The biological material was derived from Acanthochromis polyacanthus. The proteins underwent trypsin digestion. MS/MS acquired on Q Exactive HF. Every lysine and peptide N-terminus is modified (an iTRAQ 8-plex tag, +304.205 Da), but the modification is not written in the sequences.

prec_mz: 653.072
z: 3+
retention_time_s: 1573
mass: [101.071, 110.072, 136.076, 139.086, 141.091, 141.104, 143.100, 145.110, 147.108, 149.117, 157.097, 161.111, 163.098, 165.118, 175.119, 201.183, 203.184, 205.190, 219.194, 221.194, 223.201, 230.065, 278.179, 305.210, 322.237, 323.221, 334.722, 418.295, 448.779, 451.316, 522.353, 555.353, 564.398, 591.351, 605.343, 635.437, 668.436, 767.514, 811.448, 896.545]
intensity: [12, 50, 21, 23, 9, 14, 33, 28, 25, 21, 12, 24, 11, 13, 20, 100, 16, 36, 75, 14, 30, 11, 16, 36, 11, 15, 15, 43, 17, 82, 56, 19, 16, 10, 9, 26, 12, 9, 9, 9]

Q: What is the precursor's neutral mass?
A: From (m/z − 1.00728) × 3 we get 1956.194 Da.

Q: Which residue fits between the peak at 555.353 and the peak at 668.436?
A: The observed gap, 113.083, agrees with the residue mass of leucine or isoleucine (L/I), 113.084.

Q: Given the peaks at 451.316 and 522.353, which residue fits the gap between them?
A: The distance between the peaks is 71.037, which fits the residue mass of alanine (A), 71.037.

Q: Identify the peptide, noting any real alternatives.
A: IHLVEAQNLIAK
Posterior probability: 0.99

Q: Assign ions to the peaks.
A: y1 +K 451.316 | y2 +A 522.353 | y3 +I 635.437 | b1 +I 418.295 | b2 +H 555.353 | b2^2 278.179 | b3 +L 668.436 | b3^2 334.722 | b5 +VE 896.545 | b5^2 448.779 | b8^2 +AQN 605.343 | imm Q 101.071 | imm H 110.072 | whole tag 305.210

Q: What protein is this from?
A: Extended synaptotagmin-like protein 1a (A0A3Q1F5G1), residues 619 to 630.